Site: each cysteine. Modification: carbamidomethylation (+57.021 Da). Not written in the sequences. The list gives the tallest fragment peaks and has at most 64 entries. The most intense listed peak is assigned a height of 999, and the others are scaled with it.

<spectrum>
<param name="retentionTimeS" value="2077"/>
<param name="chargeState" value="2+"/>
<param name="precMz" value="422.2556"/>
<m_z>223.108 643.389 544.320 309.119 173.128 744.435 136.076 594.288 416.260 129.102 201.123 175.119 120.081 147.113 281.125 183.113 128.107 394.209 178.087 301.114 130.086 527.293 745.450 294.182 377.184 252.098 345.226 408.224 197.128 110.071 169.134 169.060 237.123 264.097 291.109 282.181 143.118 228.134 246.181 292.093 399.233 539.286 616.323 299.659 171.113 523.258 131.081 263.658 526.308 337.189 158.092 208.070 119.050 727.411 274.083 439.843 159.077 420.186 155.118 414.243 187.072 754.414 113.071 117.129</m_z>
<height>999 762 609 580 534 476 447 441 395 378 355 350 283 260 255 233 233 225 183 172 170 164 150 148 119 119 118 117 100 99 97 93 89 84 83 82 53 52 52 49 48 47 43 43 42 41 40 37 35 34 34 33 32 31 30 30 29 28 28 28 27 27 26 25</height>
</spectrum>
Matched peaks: {"y6": 643.389, "y5": 544.320, "a2": 173.128, "y7": 744.435, "y4": 416.260, "b2": 201.123, "y1": 175.119, "b2-H2O": 183.113, "y5-NH3": 527.293, "y3": 345.226, "b3-H2O": 282.181, "y4-NH3": 399.233, "b6-NH3": 539.286, "y1-NH3": 158.092, "y7-NH3": 727.411}
Interpretation: VTVQAGIR
Reliability: near certain
Next best: nothing close
Theoretical neutral mass: 842.4974 Da | Bonds covered: 6 of 7 | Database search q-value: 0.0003 | Stretches of unproven order: G6-I7

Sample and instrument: Sample from Solanum lycopersicum. For digestion, trypsin was used. Data acquired on Q Exactive.